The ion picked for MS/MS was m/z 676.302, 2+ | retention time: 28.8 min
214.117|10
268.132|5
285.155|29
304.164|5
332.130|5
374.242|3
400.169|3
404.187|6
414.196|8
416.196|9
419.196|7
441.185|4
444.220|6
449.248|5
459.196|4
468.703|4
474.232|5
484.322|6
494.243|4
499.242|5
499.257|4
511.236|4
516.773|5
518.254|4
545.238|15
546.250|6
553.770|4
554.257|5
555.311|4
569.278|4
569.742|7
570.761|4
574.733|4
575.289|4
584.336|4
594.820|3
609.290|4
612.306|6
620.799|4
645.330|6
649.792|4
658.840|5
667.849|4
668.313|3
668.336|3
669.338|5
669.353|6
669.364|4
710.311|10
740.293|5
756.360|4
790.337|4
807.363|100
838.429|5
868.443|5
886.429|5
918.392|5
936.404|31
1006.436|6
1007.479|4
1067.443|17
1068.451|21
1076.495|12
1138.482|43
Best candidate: NVAMEPYQDER - confident, 99%
Molecular formula: C56H86N16O21S
Explained intensity: 60%
Cleavages seen: 6 of 10
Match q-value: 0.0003
Peak assignments: b2 = 214.12; b3-17 = 268.13; b3 = 285.16; y2 = 304.16; int AME = 332.13; y6^2 = 404.19; b4 = 416.20; y7^2 = 468.70; b5 = 545.24; y9^2 = 569.74; y5 = 710.31; y6-17 = 790.34; y6 = 807.36; y7-18 = 918.39; y7 = 936.40; y8 = 1067.44; y8+i = 1068.45; y9 = 1138.48

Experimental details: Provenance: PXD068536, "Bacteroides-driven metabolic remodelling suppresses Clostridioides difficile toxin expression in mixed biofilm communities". The analysed material came from Phocaeicola dorei CL02T00C15. Sample details: strain: CL02T00C15; medium: SAB+ broth. The digesting enzyme was trypsin. Acquired on timsTOF Pro.